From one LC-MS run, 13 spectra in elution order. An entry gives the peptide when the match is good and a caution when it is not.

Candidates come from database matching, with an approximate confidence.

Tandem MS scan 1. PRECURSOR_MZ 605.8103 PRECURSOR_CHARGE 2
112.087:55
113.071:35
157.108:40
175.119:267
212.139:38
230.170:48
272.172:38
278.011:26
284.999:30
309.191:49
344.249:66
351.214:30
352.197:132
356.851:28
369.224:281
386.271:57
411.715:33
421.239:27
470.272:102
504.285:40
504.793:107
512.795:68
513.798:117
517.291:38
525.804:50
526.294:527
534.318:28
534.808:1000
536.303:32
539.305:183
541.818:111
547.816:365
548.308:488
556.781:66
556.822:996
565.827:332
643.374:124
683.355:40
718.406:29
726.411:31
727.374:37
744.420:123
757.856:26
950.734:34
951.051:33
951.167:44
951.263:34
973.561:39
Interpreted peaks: {"y1": 175.119, "y2": 272.172, "y3": 369.224, "y4": 470.272, "b1": 386.271, "y1-18": 157.108, "y3-18": 351.214, "y3-17": 352.197, "y7-98": 727.374, "b4-98": 643.374, "b5-98": 744.420, "b6-98(2+)": 421.239, "parent-98(2+)": 556.822, "Imm-R-17": 112.087, "cleaved tag": 230.170}
Best candidate: [TMT6plex]-RSTS[Phospho]TPPR [65%]; else [TMT6plex]-RS[Phospho]TSTPPR [20%]; else [TMT6plex]-RST[Phospho]STPPR [10%]
Observed mass: 1209.606 Da

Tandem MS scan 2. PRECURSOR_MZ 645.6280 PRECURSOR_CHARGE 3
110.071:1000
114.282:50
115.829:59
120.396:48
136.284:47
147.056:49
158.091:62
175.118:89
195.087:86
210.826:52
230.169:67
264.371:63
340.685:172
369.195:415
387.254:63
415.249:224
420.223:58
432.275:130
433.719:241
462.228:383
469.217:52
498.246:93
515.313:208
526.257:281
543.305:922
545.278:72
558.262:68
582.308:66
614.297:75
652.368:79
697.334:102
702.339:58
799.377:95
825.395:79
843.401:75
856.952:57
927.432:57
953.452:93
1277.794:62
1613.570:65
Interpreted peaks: {"y1": 175.118, "y7": 545.278, "b3": 415.249, "b4": 543.305, "b5(2+)": 340.685, "b6(2+)": 369.195, "b7(2+)": 433.719, "b8(2+)": 462.228, "b10(2+)": 526.257, "y1-17": 158.091, "y8-98": 614.297, "y11-98": 843.401, "a3": 387.254, "a4": 515.313, "internal HG": 195.087, "Imm-H": 110.071, "cleaved tag": 230.169}
Best candidate: [TMT6plex]-GGAQHGEGAGATS[Phospho]GGGAAGR [90%]; else [TMT6plex]-GGAQHGEGAGAT[Phospho]SGGGAAGR [5%]
Bond coverage: 9 of 19 | Observed mass: 1933.862 Da | Order not shown by the fragments: G1-A3, A9-G10, A11-S13, G14-G19

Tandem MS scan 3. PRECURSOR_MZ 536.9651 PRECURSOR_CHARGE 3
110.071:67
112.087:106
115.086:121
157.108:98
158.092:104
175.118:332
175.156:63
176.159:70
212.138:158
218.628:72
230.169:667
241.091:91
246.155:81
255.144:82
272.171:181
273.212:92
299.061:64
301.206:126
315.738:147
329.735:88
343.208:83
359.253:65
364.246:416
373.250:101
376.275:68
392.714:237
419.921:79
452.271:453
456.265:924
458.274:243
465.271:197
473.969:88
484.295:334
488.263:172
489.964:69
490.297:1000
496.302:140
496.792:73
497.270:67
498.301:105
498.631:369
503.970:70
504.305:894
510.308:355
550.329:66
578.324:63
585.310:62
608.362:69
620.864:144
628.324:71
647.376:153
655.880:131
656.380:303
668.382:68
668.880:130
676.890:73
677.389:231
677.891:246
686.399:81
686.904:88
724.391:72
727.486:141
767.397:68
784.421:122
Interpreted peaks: {"y1": 175.118, "y2": 272.171, "y6": 784.421, "y6(2+)": 392.714, "b1": 301.206, "b2(2+)": 329.735, "y1-18": 157.108, "y1-17": 158.092, "y2-17": 255.144, "y4-17": 510.308, "y6-17": 767.397, "b3-98": 727.486, "b3-98(2+)": 364.246, "a1": 273.212, "parent-98(3+)": 504.305, "Imm-R-17": 112.087, "cleaved tag": 230.169}
Best candidate: [TMT6plex]-AK[TMT6plex]S[Phospho]PC[Carbamidomethyl]VRPR [98%]
Bond coverage: 5 of 8 | Observed mass: 1607.873 Da | Order not shown by the fragments: P4-R7

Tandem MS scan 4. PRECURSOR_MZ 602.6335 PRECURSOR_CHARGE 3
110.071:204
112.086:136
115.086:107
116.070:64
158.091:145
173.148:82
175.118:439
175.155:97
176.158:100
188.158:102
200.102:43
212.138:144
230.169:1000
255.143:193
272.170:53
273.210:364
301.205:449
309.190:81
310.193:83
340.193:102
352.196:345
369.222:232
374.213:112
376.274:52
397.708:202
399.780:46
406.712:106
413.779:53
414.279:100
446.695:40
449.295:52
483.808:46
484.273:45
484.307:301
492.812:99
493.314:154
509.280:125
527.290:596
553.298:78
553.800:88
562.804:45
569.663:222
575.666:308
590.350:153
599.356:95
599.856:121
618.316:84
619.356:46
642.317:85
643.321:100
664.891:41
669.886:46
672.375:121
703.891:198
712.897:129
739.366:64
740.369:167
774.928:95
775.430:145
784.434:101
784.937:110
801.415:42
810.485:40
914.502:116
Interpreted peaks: {"y1": 175.118, "y4": 374.213, "y7": 672.375, "y8": 801.415, "y9": 914.502, "b5(2+)": 446.695, "y1-17": 158.091, "b4-98(2+)": 340.193, "b5-98(2+)": 397.708, "b9-98(2+)": 618.316, "Imm-H": 110.071, "Imm-R-17": 112.086, "cleaved tag": 230.169}
Best candidate: [TMT6plex]-HRSS[Phospho]DLEAQVAAGR [60%]; else [TMT6plex]-HRS[Phospho]SDLEAQVAAGR [40%]
Observed mass: 1804.879 Da

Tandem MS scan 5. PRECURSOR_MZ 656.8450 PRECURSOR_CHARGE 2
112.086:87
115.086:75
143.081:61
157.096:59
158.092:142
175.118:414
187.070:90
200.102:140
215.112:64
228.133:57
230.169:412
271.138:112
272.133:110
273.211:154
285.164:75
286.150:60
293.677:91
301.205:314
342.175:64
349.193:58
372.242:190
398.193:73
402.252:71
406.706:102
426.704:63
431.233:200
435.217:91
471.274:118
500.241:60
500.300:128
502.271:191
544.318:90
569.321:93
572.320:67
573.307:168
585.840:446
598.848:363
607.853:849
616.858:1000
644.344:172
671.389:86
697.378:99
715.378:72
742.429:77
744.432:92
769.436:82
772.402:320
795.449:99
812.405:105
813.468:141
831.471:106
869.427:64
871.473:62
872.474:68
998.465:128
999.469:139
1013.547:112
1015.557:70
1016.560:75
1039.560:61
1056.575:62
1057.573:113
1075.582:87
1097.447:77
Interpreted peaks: {"y1": 175.118, "y5": 544.318, "y7": 744.432, "b1": 301.205, "b2": 402.252, "y1-17": 158.092, "y2-17": 272.133, "b3-98": 471.274, "b4-98": 572.320, "b5-98": 671.389, "b6-98": 742.429, "b7-98": 813.468, "a1": 273.211, "parent-98(2+)": 607.853, "Imm-R-17": 112.086, "cleaved tag": 230.169}
Best candidate: [TMT6plex]-ATS[Phospho]TVAAINR [90%]
Bond coverage: 5 of 9 | Observed mass: 1311.675 Da | Order not shown by the fragments: T4-V5, A6-N9

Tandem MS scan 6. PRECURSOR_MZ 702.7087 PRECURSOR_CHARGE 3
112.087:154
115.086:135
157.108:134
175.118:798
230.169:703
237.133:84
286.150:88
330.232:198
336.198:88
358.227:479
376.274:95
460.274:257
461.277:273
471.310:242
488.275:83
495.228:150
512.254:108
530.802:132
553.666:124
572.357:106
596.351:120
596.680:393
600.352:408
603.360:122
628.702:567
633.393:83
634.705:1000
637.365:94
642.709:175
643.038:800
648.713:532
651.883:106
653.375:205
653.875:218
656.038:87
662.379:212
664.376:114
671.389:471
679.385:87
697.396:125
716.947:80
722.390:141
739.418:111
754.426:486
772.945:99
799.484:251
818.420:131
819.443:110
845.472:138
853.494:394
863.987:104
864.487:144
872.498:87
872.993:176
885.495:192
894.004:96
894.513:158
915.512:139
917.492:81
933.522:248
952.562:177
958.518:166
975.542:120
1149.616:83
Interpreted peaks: {"y1": 175.118, "b1": 358.227, "b2": 471.310, "b3": 600.352, "b4": 671.389, "b5": 818.420, "b6": 917.492, "y1-18": 157.108, "y2-18": 286.150, "y6-98": 739.418, "b4-18": 653.375, "b5-64": 754.426, "b6-64": 853.494, "b7-64": 952.562, "a1": 330.232, "a3": 572.357, "Imm-R-17": 112.087, "cleaved tag": 230.169}
Best candidate: [TMT6plex]-QLEAM[Oxidation]VVPRPIS[Phospho]RER [99%]
Bond coverage: 7 of 14 | Observed mass: 2105.104 Da | Order not shown by the fragments: V7-E14

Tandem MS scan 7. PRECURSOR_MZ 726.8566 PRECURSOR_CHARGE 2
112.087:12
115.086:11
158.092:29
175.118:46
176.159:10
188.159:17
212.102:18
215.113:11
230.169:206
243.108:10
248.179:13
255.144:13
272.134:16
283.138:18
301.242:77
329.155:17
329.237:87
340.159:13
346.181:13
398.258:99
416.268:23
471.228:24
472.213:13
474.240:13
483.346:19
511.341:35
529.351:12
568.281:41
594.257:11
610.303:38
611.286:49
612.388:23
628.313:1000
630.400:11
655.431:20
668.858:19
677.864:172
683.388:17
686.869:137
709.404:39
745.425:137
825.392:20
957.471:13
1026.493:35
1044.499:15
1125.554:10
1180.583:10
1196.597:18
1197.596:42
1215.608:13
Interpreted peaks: {"y1": 175.118, "y4": 346.181, "y6": 474.240, "y8": 628.313, "b1": 329.237, "b2": 416.268, "b3": 529.351, "b5": 825.392, "y1-17": 158.092, "y2-17": 215.113, "y3-17": 272.134, "y4-17": 329.155, "y8-17": 611.286, "y12-98": 1026.493, "b2-18": 398.258, "b3-18": 511.341, "b4-98": 612.388, "a1": 301.242, "parent-98(2+)": 677.864, "internal PGG": 212.102, "internal GGAG": 243.108, "internal PGGA": 283.138, "internal PGGAG": 340.159, "Imm-R-17": 112.087, "cleaved tag": 230.169}
Best candidate: [TMT6plex]-VSLT[Phospho]DPGGAGGGR [55%]; else [TMT6plex]-VS[Phospho]LTDPGGAGGGR [40%]
Observed mass: 1451.699 Da

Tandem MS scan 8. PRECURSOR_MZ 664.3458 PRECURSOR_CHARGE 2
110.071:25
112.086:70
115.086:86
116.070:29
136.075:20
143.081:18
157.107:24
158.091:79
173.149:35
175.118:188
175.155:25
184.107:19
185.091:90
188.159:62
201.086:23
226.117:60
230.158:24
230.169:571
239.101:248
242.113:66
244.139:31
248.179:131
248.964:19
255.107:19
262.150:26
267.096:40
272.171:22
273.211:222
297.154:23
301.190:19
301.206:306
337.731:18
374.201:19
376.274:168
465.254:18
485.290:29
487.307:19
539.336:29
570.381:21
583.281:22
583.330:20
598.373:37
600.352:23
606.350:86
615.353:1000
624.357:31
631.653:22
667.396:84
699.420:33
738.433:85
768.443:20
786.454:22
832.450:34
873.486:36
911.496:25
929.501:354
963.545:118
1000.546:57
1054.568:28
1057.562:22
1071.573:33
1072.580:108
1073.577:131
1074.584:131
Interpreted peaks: {"y1": 175.118, "b1": 301.206, "b3": 485.290, "b4": 598.373, "b5": 699.420, "b6": 786.454, "b7": 873.486, "y1-18": 157.107, "y1-17": 158.091, "y2-98": 244.139, "y8-98": 832.450, "y9-98": 929.501, "y9-98(2+)": 465.254, "b6-18": 768.443, "a1": 273.211, "a4": 570.381, "parent-98(2+)": 615.353, "internal PS": 185.091, "Imm-R-17": 112.086, "cleaved tag": 230.169}
Best candidate: [TMT6plex]-APSITSSLS[Phospho]R [90%]; else [TMT6plex]-APSITSS[Phospho]LSR [5%]
Bond coverage: 7 of 9 | Observed mass: 1326.677 Da | Order not shown by the fragments: P2-S3, L8-S9

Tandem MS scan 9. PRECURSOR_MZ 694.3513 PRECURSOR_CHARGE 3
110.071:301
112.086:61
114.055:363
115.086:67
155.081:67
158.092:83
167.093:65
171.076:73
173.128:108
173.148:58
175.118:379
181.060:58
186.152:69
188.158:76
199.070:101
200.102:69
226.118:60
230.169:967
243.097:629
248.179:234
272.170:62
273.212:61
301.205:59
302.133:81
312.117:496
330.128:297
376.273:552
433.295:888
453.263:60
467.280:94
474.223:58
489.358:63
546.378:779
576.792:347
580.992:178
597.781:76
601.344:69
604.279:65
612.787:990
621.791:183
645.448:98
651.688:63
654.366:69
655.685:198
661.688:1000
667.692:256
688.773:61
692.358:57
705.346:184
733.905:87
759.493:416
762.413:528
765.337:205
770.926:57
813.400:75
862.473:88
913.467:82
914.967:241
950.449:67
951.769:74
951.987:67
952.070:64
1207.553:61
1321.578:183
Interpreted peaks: {"y1": 376.273, "y2": 433.295, "y3": 546.378, "y4": 645.448, "y5": 759.493, "y9(2+)": 601.344, "b1": 114.055, "b2": 243.097, "b3": 330.128, "y13-98(2+)": 770.926, "b3-18": 312.117, "b12-98(2+)": 612.787, "a3": 302.133, "parent-98(3+)": 661.688, "Imm-R-17": 112.086, "cleaved tag": 230.169}
Best candidate: [Acetyl]-AESLGGS[Phospho]RGRNDNVLGK[TMT6plex] [98%]
Bond coverage: 9 of 16 | Observed mass: 2080.032 Da | Order not shown by the fragments: L4-R8, G9-D12

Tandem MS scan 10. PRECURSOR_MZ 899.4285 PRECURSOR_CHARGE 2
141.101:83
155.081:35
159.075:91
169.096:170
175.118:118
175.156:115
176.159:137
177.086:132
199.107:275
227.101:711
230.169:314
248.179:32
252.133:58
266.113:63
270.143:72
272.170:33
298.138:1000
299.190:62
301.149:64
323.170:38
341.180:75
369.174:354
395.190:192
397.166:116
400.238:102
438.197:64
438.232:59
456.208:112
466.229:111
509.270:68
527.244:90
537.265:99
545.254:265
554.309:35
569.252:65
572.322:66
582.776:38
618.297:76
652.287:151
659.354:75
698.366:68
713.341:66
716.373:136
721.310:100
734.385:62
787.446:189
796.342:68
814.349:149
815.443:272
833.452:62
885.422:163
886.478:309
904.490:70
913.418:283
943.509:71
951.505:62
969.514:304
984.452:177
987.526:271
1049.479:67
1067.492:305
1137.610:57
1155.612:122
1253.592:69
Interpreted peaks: {"y2": 177.086, "y6": 545.254, "y8": 713.341, "y10": 885.422, "b1": 397.166, "b3": 569.252, "b6": 814.349, "b7": 913.418, "b8": 984.452, "b11": 1253.592, "y2-18": 159.075, "y4-18": 301.149, "y6-18": 527.244, "b2-98": 400.238, "b4-98": 572.322, "b4-18": 652.287, "b5-98": 659.354, "b6-98": 716.373, "b6-18": 796.342, "b7-98": 815.443, "b8-98": 886.478, "b9-98": 987.526, "b9-18": 1067.492, "b11-98": 1155.612, "a1": 369.174, "internal PA-28": 141.101, "internal PA": 169.096, "internal TP": 199.107, "internal PE": 227.101, "internal ATP-18": 252.133, "internal ATP": 270.143, "internal APE": 298.138, "internal ATPA": 341.180, "internal PAPE": 395.190, "internal PEAAS": 456.208, "internal PAPEA": 466.229, "internal PAPEAA": 537.265, "cleaved tag": 230.169}
Best candidate: [TMT6plex]-S[Phospho]TATSGVATPAPEAASA [95%]
Bond coverage: 8 of 16 | Observed mass: 1796.842 Da | Order not shown by the fragments: T2-A3, T4-G6, P10-A11, P12-A15, S16-A17

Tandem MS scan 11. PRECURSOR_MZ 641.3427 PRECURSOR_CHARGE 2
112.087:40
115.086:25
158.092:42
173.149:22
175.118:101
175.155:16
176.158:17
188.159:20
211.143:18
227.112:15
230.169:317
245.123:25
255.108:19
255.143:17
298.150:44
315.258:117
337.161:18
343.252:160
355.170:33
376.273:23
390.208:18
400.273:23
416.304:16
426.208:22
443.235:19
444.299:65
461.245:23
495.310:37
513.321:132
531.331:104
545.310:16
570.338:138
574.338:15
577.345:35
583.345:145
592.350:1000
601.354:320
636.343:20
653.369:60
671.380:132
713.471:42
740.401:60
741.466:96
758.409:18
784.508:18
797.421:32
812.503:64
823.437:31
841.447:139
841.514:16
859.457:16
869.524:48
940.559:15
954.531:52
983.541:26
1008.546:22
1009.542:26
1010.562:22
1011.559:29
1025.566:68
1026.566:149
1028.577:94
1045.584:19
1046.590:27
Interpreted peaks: {"y1": 175.118, "b1": 343.252, "b2": 444.299, "b3": 531.331, "b5": 741.466, "b6": 812.503, "b7": 869.524, "b8": 940.559, "y1-17": 158.092, "y5-98": 443.235, "y7-98": 653.369, "y8-98": 740.401, "y9-98": 841.447, "b3-18": 513.321, "a1": 315.258, "a2": 416.304, "a5": 713.471, "a6": 784.508, "parent-98(2+)": 592.350, "internal PL": 211.143, "Imm-R-17": 112.087, "cleaved tag": 230.169}
Best candidate: [TMT6plex]-LTSPLAGAS[Phospho]R [70%]; else [TMT6plex]-LTS[Phospho]PLAGASR [25%]
Observed mass: 1280.671 Da

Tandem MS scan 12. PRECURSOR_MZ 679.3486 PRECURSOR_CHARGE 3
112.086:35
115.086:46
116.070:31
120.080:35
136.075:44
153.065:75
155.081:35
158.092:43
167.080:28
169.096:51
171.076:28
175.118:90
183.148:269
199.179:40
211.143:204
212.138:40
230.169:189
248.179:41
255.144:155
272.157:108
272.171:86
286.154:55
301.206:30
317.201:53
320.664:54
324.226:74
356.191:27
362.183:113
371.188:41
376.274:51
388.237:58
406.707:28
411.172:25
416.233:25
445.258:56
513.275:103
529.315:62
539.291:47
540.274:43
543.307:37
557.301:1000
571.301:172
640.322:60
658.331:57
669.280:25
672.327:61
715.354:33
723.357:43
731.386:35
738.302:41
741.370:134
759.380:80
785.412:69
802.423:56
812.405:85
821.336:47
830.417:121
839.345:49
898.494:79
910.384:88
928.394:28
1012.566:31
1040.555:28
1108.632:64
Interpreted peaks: {"y1": 175.118, "y2": 272.171, "y5": 557.301, "y6": 672.327, "y7": 785.412, "y8": 898.494, "y10": 1108.632, "b1": 317.201, "b2": 388.237, "b3": 445.258, "b5": 669.280, "b8": 928.394, "y1-17": 158.092, "y2-17": 255.144, "y3-17": 356.191, "y5-18": 539.291, "y5-17": 540.274, "b5-98": 571.301, "b6-98": 658.331, "b6-18": 738.302, "b7-98": 759.380, "b7-18": 839.345, "b8-98": 830.417, "b8-18": 910.384, "b10-98": 1040.555, "internal AP": 169.096, "internal PL-28": 183.148, "internal PL": 211.143, "internal PLL": 324.226, "Imm-R-17": 112.086, "cleaved tag": 230.169}
Best candidate: [TMT6plex]-SAGS[Phospho]GSTAPLLIDPSTPR [98%]
Bond coverage: 11 of 17 | Observed mass: 2035.024 Da | Order not shown by the fragments: S4-G5, S6-A8, P9-L10, P14-T16

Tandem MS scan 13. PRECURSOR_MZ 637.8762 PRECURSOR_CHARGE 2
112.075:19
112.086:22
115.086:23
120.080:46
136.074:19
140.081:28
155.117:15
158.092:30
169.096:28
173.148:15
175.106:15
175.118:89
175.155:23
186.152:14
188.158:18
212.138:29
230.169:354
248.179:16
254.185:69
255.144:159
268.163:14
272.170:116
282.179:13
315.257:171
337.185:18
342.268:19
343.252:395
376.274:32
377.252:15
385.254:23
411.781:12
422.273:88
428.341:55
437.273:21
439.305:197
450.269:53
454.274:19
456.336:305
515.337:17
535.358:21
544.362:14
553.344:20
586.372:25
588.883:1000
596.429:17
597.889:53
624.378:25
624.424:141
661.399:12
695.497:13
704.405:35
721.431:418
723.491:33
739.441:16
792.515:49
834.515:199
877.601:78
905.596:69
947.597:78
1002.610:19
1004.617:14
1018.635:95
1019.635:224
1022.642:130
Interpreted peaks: {"y1": 175.118, "y2": 272.170, "y3": 385.254, "b1": 343.252, "b2": 456.336, "b4": 624.424, "b5": 723.491, "y1-17": 158.092, "y2-17": 255.144, "y4-98": 454.274, "y5-98": 553.344, "y6-98": 624.378, "y7-98": 721.431, "y8-98": 834.515, "b6-98": 792.515, "b7-98": 905.596, "a1": 315.257, "a2": 428.341, "a4": 596.429, "a5": 695.497, "parent-98(2+)": 588.883, "internal PA": 169.096, "internal PAV": 268.163, "internal LPA": 282.179, "Imm-R-17": 112.086, "cleaved tag": 230.169}
Best candidate: [TMT6plex]-LLPAVS[Phospho]IPR [99%]
Bond coverage: 7 of 8 | Observed mass: 1273.738 Da | Order not shown by the fragments: P3-A4

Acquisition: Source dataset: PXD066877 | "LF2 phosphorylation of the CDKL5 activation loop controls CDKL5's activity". The sample originates from Chlamydomonas reinhardtii. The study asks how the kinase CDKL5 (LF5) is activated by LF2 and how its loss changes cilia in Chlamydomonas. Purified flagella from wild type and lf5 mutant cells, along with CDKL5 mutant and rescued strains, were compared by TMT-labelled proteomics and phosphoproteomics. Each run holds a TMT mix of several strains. Sample conditions: method: TMT 6-plex, Q Exactive Plus. Cleaved with trypsin. Fragmented using HCD.